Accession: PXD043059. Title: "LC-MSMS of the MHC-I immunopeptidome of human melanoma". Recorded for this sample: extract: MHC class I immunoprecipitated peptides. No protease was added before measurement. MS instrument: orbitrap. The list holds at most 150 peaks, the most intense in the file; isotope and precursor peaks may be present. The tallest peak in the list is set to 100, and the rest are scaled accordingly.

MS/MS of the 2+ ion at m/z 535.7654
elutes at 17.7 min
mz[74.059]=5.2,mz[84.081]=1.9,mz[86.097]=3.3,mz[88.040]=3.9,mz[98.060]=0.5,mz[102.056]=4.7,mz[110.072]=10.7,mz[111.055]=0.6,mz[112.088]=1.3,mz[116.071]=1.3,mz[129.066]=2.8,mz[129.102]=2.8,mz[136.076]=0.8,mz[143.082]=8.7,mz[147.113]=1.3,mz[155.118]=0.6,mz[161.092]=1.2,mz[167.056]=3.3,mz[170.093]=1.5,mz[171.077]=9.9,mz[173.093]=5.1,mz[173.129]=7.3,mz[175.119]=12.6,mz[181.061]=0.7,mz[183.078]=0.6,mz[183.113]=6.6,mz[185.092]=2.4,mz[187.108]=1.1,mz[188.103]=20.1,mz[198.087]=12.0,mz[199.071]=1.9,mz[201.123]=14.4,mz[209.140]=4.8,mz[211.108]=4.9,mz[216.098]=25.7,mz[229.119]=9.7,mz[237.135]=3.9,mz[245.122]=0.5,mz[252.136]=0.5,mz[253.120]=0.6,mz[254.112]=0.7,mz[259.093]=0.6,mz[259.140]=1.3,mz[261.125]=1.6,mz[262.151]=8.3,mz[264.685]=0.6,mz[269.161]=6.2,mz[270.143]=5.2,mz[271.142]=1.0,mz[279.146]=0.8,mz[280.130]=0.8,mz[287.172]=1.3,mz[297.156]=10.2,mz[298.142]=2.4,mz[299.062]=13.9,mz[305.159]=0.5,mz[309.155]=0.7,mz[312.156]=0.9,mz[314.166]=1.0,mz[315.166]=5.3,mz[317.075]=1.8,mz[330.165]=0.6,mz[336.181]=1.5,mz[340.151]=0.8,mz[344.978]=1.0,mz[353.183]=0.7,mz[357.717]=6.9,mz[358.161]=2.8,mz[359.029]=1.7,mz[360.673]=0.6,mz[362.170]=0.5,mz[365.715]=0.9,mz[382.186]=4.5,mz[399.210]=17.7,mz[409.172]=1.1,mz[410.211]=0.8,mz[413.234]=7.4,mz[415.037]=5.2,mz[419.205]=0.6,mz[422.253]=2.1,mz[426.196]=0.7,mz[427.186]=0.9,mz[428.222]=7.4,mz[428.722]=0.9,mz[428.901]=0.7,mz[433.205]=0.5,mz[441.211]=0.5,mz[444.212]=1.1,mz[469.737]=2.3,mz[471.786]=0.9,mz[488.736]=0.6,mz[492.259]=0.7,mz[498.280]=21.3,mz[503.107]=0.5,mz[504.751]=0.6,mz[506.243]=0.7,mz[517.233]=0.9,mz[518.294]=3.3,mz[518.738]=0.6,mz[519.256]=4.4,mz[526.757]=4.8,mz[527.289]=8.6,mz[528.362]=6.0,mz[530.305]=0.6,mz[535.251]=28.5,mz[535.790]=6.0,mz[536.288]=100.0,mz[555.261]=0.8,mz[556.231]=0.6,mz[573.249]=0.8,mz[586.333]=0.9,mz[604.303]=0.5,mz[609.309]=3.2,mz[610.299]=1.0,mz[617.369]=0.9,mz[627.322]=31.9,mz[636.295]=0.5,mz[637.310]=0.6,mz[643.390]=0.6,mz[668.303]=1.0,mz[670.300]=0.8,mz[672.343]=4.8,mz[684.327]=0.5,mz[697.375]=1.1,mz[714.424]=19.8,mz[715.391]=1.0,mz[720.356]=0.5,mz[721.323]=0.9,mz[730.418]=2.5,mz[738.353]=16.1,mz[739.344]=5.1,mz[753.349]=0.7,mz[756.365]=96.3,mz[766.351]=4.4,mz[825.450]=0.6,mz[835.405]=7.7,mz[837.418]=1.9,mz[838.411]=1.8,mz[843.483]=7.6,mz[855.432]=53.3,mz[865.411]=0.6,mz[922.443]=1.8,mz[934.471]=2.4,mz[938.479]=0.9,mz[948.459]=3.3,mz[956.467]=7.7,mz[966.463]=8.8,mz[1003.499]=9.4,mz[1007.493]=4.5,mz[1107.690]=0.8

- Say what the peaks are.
  y6 (756.365), y7 (855.432), y5 (627.322), b2 (216.098), y4 (498.280), a2 (188.103), y3 (399.210), y6-H2O (738.353), internal-TV (201.123), y1 (175.119), b2-H2O (198.087), Imm-H (110.072), b3-H2O (297.156), internal-VE (229.119), y2 (262.151), y7^2 (428.222), internal-TV-CO (173.129), internal-TV-H2O (183.113), b3 (315.166), Imm-T (74.059), y6-NH3 (739.344), internal-VE-H2O (211.108), precursor-H2O^2 (526.757), internal-VH-CO (209.140), Imm-E (102.056), y3-NH3 (382.186), internal-VH (237.135), y5-H2O (609.309), internal-VEE (358.161), b3-NH3 (298.142), y8-H2O^2 (469.737), y7-H2O (837.418), b2-NH3 (199.071), y7-NH3 (838.411), Imm-R-NH3 (112.088), a3 (287.172), b4 (444.212), y5^2 (314.166), y5-NH3 (610.299), b4-NH3 (427.186), internal-TVE-H2O (312.156), y8-H2O (938.479), y7^2 M+1 (428.722), internal-VEE-H2O (340.151), b5 (573.249), b4-H2O (426.196), internal-TVE (330.165), b5-NH3 (556.231), internal-EE (259.093), y5-H2O^2 (305.159), y2-NH3 (245.122)

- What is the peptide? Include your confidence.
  {"NTVEEVHSR": 0.99}

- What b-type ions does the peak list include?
  b2, b3, b4 and b5.

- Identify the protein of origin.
  Leukocyte elastase inhibitor (SERPINB1, P30740), residues 61 to 69.